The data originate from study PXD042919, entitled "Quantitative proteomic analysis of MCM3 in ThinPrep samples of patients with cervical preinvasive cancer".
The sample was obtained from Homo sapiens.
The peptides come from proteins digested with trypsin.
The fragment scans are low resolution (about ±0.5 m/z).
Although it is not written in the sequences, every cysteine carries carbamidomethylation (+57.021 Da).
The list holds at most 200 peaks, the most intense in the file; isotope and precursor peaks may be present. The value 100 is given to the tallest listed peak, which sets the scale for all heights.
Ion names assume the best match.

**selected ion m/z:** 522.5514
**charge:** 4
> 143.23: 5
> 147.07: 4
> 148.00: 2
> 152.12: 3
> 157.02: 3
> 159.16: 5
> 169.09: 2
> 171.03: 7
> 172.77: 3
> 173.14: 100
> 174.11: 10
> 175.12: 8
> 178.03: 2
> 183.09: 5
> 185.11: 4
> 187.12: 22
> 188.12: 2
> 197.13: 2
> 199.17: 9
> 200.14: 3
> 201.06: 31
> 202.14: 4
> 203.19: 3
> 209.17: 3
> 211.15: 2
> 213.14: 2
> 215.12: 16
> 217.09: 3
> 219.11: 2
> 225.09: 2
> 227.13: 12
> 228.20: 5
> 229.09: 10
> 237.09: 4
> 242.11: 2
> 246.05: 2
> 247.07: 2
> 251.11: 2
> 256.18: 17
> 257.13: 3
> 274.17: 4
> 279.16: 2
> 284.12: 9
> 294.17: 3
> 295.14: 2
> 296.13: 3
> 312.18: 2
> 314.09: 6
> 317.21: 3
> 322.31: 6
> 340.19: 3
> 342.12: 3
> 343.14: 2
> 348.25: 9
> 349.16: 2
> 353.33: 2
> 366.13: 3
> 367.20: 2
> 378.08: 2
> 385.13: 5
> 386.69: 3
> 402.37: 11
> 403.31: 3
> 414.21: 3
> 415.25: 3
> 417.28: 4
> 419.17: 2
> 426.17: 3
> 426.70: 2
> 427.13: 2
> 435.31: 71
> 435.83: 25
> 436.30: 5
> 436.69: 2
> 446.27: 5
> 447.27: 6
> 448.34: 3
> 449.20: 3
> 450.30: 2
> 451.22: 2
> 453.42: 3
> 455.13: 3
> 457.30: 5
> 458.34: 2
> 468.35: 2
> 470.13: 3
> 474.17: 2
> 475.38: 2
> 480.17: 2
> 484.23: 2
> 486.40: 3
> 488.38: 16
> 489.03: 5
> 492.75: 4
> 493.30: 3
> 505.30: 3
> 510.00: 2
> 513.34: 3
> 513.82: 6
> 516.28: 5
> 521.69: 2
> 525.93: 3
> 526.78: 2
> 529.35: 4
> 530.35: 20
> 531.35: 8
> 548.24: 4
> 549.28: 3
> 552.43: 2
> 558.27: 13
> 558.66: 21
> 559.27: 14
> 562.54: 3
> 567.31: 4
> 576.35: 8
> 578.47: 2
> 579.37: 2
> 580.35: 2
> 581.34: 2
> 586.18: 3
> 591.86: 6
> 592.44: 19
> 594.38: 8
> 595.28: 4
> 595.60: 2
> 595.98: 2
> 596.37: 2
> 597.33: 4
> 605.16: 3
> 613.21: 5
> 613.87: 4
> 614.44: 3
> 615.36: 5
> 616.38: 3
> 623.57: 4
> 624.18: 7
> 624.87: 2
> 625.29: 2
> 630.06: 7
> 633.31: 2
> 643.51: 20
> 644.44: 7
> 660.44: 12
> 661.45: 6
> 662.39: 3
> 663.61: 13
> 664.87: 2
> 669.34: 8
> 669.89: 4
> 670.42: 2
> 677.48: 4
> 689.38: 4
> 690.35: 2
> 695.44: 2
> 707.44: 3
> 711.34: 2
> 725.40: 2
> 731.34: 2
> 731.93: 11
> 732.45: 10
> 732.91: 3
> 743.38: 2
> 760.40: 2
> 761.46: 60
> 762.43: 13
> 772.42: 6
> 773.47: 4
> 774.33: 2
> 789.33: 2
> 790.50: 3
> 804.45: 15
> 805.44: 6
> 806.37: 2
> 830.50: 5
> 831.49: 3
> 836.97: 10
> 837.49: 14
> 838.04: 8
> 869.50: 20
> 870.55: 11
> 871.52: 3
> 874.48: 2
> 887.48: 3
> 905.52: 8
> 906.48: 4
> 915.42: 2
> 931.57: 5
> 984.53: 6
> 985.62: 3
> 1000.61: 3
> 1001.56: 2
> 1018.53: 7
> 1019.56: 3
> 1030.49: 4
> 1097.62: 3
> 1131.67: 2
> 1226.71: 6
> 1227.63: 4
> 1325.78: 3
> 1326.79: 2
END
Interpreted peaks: a2 (173.14); b2 (201.06); y2-H2O (256.18); y2 (274.17); y3 (402.37); y3 M+1 (403.31); y7 2+ (435.31); y12 3+ (488.38); y4 (530.35); y4 M+1 (531.35); y14 3+ (558.66); y5 (643.51); y5 M+1 (644.44); y11 2+ (663.61); y12 2+ (731.93); y6 (772.42); y6 M+1 (773.47); y14 2+ (836.97); y7 (869.50); y7 M+1 (870.55); y8 (984.53); y8 M+1 (985.62); y9 (1097.62); y10 (1226.71); y10 M+1 (1227.63); y11 (1325.78); y11 M+1 (1326.79)
ID: SLLTPLHVEIDPEIQKVR, high
Calculated monoisotopic mass: 2086.1786 Da
Backbone bonds with an ion: 13 of 17
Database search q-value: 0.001
Termini: one end was not made by the enzyme
Order not fixed by the main ion series: S1-L2, L3-T4, P5-L6, V17-R18